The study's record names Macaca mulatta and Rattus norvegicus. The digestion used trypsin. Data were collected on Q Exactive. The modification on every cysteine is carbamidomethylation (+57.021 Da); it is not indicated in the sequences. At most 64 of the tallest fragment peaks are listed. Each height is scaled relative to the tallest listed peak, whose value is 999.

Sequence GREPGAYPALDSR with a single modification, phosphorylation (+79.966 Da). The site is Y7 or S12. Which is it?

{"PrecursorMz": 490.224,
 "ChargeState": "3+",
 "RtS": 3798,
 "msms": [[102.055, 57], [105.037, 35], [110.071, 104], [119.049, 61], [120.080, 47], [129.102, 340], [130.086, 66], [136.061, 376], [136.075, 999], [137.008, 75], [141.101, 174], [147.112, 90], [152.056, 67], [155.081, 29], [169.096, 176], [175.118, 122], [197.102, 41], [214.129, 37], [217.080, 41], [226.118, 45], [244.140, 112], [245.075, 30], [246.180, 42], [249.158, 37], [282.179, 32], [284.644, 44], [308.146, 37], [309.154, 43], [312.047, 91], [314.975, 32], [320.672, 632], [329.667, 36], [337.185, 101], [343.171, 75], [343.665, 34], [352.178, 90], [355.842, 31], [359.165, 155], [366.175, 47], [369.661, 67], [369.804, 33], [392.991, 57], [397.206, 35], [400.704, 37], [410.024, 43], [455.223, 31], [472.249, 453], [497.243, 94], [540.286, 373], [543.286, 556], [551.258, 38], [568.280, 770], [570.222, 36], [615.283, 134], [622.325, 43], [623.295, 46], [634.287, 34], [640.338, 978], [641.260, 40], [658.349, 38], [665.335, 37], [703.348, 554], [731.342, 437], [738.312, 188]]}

The site that agrees with y6++ at 369.661, b7+ at 731.342 and y6+ at 738.312 is S12 and not Y7. Modification site S12, peptide GREPGAYPALDS[+79.9663]R.

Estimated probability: 0.99
Matched peaks:
- E immonium, 102.055
- Y immonium, 136.075
- int. PA-CO, 141.101
- int. PG, 155.081
- int. PA, 169.096
- y1+, 175.118
- b2-NH3+, 197.102
- b2+, 214.129
- int. PGA, 226.118
- y2-H3PO4+, 244.140
- int. PAL, 282.179
- b6++, 284.644
- y6-H3PO4++, 320.672
- b3+, 343.171
- y3-H3PO4+, 359.165
- b7++, 366.175
- y6++, 369.661
- int. PALD, 397.206
- y4-H3PO4+, 472.249
- b5+, 497.243
- a6+, 540.286
- y5-H3PO4+, 543.286
- b6-NH3+, 551.258
- b6+, 568.280
- y4+, 570.222
- y6-H3PO4+, 640.338
- y5+, 641.260
- a7+, 703.348
- b7+, 731.342
- y6+, 738.312